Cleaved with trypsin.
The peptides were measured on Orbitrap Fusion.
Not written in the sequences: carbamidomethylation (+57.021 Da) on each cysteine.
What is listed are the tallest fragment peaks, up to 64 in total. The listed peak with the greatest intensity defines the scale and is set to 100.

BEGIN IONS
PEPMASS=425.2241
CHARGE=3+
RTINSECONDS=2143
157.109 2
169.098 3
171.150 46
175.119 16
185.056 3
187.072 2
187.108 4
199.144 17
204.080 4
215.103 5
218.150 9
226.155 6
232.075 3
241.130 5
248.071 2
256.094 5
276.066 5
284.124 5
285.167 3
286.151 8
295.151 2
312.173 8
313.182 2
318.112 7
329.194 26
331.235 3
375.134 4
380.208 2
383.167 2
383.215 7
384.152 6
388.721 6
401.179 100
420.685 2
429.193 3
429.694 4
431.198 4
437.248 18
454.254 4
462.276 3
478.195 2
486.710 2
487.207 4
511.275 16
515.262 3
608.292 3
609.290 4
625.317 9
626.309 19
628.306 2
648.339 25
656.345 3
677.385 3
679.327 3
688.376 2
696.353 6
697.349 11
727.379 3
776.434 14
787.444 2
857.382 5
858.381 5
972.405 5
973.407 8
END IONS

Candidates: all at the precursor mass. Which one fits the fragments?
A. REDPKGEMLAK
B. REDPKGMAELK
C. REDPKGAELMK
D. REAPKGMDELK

A.

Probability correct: 99%
Fragment ions:
218.15	y2
286.15	b2
318.11	internal GEM
331.24	y3
380.21	y7-NH3++
383.17	b3-H2O
384.15	b3-NH3
388.72	y7++
401.18	b3
431.20	internal GEML
437.25	y8++
462.28	y4
648.34	y6
656.35	internal PKGEML
776.43	y7